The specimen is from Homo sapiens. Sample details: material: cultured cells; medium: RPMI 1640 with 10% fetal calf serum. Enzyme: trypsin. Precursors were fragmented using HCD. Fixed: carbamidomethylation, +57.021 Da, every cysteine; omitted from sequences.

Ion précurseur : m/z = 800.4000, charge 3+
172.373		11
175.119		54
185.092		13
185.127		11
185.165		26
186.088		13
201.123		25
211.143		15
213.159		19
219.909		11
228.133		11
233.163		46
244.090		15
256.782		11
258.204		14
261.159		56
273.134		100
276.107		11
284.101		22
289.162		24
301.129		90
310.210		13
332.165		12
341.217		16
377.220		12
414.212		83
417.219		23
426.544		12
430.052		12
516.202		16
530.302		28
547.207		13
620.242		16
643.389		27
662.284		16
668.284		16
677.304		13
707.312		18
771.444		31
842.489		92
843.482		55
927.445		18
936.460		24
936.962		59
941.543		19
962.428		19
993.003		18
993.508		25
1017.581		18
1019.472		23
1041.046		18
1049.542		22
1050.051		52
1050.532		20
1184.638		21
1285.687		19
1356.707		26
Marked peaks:
* 175.119 = y1
* 186.088 = int QG
* 233.163 = int LF-CO
* 244.090 = int NE
* 261.159 = int LF
* 273.134 = a2
* 284.101 = b2-NH3
* 289.162 = y3
* 301.129 = b2
* 414.212 = b3
* 417.219 = y4
* 516.202 = int FACH
* 530.302 = y5
* 643.389 = y6
* 771.444 = y7
* 842.489 = y8
* 927.445 = y17-H2O 2+
* 936.460 = y17 2+
* 936.962 = y17 2+ iso1
* 941.543 = y9
* 993.003 = y18 2+
* 993.508 = y18 2+ iso1
* 1041.046 = y19-NH3 2+
* 1049.542 = y19 2+
* 1050.051 = y19 2+ iso1
* 1184.638 = y11
* 1285.687 = y12
* 1356.707 = y13
Suggested sequence: NWLLFACHATNEVAQLIQGGR at M+1, 90%
Share of listed intensity explained: 68%; Bonds covered: 14 of 20; Protein match: Mitochondrial pyruvate carrier 1 (MPC1, Q9Y5U8); Location: 77-97; Protein's organism: Homo sapiens; Order taken from the database: N1-W2, F5-H8, N11-E12